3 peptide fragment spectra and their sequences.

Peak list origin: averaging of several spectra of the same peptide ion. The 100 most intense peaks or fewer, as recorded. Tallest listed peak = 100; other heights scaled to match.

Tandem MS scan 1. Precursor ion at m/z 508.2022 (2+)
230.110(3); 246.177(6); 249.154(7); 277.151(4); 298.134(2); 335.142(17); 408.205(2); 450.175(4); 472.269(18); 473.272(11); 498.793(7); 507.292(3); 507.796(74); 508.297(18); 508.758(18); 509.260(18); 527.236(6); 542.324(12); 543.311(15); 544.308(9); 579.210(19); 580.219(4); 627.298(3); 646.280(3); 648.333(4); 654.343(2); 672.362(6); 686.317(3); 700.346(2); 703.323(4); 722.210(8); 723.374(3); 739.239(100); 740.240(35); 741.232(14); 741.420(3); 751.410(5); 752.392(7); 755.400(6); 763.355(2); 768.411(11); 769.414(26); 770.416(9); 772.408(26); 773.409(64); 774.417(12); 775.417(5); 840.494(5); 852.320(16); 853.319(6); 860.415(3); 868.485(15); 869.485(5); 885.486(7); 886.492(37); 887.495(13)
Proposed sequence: YIC[Carbamidomethyl]EDC[Carbamidomethyl]R, 0.99
Cleavages seen: 5 of 6
Identified fragments: a2 (249.154), b2 (277.151), y2 (335.142), y3 (450.175), y4 (579.210), y4 iso1 (580.219), y5-NH3 (722.210), y5 (739.239), y5 iso1 (740.240), y5 iso2 (741.232), y6 (852.320), y6 iso1 (853.319)

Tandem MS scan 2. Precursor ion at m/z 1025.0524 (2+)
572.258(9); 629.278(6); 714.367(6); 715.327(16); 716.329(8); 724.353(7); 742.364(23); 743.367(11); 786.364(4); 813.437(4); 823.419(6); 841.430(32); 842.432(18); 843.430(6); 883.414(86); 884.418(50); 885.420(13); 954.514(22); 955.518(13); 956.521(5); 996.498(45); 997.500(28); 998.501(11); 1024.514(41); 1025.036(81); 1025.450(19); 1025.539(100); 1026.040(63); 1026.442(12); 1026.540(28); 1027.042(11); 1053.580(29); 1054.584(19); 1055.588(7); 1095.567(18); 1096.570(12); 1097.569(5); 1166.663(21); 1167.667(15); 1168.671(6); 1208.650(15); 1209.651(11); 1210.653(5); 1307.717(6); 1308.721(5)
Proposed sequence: VGGATGEGLVLVLPAPEGGEAR, 0.90
Cleavages seen: 9 of 21
Identified fragments: b7 (572.258), b8 (629.278), a9 (714.367), y7 (715.327), y7 iso1 (716.329), b9-H2O (724.353), b9 (742.364), b9 iso1 (743.367), y8 (786.364), a10 (813.437), b10-H2O (823.419), b10 (841.430), b10 iso1 (842.432), b10 iso2 (843.430), y9 (883.414), y9 iso1 (884.418), y9 iso2 (885.420), b11 (954.514), b11 iso1 (955.518), b11 iso2 (956.521), y10 (996.498), y10 iso1 (997.500), y10 iso2 (998.501), parent++ (1025.036), parent++ iso1 (1025.539), parent++ iso2 (1026.040), parent++ iso3 (1026.540), b12 (1053.580), b12 iso1 (1054.584), b12 iso2 (1055.588), y11 (1095.567), y11 iso1 (1096.570), y11 iso2 (1097.569), b13 (1166.663), b13 iso1 (1167.667), b13 iso2 (1168.671), y12 (1208.650), y12 iso1 (1209.651), y12 iso2 (1210.653), y13 (1307.717), y13 iso1 (1308.721)

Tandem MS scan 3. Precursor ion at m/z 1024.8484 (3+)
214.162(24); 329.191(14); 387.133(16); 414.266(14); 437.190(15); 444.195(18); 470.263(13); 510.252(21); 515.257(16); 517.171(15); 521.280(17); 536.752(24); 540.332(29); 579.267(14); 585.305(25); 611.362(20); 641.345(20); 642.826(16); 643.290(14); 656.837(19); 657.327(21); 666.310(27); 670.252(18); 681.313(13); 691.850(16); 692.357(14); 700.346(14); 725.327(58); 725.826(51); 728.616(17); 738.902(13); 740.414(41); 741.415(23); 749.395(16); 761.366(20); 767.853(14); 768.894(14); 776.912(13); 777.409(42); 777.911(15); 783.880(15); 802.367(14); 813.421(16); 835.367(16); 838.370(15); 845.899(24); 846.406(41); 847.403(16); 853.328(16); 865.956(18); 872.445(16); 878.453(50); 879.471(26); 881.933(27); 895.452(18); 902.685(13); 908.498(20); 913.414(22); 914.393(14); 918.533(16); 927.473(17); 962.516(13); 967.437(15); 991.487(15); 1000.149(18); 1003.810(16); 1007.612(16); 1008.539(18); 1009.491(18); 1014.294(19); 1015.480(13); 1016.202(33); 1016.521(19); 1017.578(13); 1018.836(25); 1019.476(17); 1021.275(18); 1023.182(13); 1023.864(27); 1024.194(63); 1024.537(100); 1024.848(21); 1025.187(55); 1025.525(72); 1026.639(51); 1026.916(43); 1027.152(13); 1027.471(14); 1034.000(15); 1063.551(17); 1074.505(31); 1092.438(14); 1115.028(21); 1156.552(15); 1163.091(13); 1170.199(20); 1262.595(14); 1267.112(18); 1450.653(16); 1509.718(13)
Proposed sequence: VLDIVAESVEGAGAALGAPEC[Carbamidomethyl]NAIVSAAFDR, 0.90
Cleavages seen: 11 of 30
Identified fragments: internal PEC[Carbamidomethyl] (387.133), y3 (437.190), b5 (540.332), y5 (579.267), b6 (611.362), y6 (666.310), y13++ (725.327), y13++ iso1 (725.826), b7 (740.414), b7 iso1 (741.415), y16++ (845.899), y16++ iso1 (846.406), y17-H2O++ (872.445), y8 (878.453), y8 iso1 (879.471), b9-H2O (908.498), y21++ (1009.491), parent-H2O+++ (1018.836), y10 (1063.551), y23-NH3++ (1115.028), y26++ (1267.112)

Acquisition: Source organism: Zea mays. Which fragmentation method? CID.